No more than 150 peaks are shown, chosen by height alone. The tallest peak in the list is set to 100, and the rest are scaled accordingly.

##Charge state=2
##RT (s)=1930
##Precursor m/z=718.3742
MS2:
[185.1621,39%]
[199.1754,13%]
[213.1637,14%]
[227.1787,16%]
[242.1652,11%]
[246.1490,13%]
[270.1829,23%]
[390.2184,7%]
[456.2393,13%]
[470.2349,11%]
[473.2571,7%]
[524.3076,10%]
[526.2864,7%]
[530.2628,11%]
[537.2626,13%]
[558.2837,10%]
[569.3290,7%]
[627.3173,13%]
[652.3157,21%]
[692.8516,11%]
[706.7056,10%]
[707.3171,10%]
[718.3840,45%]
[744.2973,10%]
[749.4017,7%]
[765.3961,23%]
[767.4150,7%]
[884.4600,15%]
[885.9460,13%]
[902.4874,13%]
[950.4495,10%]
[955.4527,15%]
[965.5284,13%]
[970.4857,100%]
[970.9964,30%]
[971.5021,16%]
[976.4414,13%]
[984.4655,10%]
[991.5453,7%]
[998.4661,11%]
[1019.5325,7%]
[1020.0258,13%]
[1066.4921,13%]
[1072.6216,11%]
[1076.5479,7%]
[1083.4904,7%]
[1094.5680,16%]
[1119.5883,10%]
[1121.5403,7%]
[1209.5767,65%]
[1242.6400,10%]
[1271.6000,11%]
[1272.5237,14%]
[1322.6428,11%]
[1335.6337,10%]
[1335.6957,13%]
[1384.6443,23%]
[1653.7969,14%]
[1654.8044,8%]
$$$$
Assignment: LIDESLLDQYAR
Probability: 90%
Chemical formula: C63H102N16O22
Mass error: -1.1 ppm
Share of listed intensity explained: 29%
Precursor neutral mass: 1434.734 Da
Residues the ladder does not order: Q9-Y10, A11-R12
Annotated peaks: 246.1490 [y(2)] | 537.2626 [y(4)] | 652.3157 [y(5)] | 765.3961 [y(6)] | 965.5284 [y(8)] | 1094.5680 [y(9)] | 1209.5767 [y(10)] | 1322.6428 [y(11)] | 227.1787 [b(2)] | 558.2837 [b(5)] | 1076.5479 [y(9)-H2O] | 199.1754 [a(2)] | 718.3840 [precursor 2+]
Likely also present: IVGIDAVVLSTQHAEDIDQK [z=3] - 213.1637 [b(2)] | 270.1829 [b(3)] | 569.3290 [b(6)] | 955.4527 [y(8)] | 1271.6000 [y(11)]

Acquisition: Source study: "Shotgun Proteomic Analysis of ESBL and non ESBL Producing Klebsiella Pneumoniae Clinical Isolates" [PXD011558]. Taxon: Klebsiella pneumoniae subsp. pneumoniae KP5-1. The protein sample was treated with trypsin for digestion. The mass spectrometer used for acquisition was TripleTOF 5600.